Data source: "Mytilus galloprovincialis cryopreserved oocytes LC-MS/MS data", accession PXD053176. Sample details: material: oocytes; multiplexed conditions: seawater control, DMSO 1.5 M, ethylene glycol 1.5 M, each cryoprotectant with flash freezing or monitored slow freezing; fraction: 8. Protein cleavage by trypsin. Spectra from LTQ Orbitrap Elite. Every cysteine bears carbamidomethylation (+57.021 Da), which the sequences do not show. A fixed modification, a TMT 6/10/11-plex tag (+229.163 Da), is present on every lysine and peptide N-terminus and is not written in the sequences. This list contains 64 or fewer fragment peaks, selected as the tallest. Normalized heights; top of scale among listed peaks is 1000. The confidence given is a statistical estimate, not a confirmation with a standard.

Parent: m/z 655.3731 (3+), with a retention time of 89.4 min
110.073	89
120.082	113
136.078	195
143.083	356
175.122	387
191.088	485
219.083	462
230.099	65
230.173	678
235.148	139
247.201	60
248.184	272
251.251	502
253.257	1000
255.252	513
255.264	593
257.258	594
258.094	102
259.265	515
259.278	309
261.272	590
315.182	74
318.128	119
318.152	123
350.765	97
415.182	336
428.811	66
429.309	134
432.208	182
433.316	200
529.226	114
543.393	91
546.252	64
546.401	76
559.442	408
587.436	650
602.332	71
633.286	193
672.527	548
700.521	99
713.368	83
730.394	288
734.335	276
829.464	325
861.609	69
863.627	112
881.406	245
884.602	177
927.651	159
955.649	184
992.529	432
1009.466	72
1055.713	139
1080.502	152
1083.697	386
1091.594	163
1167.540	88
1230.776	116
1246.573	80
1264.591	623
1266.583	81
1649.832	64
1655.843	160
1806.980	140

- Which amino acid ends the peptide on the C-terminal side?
  R = arginine.

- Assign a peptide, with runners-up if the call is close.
  1. KIPSAQFTSNPCR (0.90)

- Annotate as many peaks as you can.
  175.122 → y1 +R
432.208 → y3 +PC
546.252 → y4 +N
633.286 → y5 +S
734.335 → y6 +T
881.406 → y7 +F
1009.466 → y8 +Q
1080.502 → y9 +A
1167.540 → y10 +S
1264.591 → y11 +P
587.436 → b1 +K
700.521 → b2 +I
350.765 → b2²⁺
884.602 → b4 +PS
955.649 → b5 +A
1083.697 → b6 +Q
1230.776 → b7 +F
318.128 → y2-NH3
415.182 → y3-NH3
529.226 → y4-NH3
1246.573 → y11-H2O
559.442 → a1
672.527 → a2
927.651 → a5
1055.713 → a6
120.082 → imm. F
230.173 → whole tag

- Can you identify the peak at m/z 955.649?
  Identity of m/z 955.649: b5 - the first 5 residues (KIPSA), charge 1+.

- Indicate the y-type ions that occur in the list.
  y1, y3, y4, y5, y6, y7, y8, y9, y10 and y11.

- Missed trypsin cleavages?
  The enzyme failed to cut after K1, giving a count of 1.

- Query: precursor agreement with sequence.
  The m/z should be 655.3644 in theory, so the error is +13.2 ppm.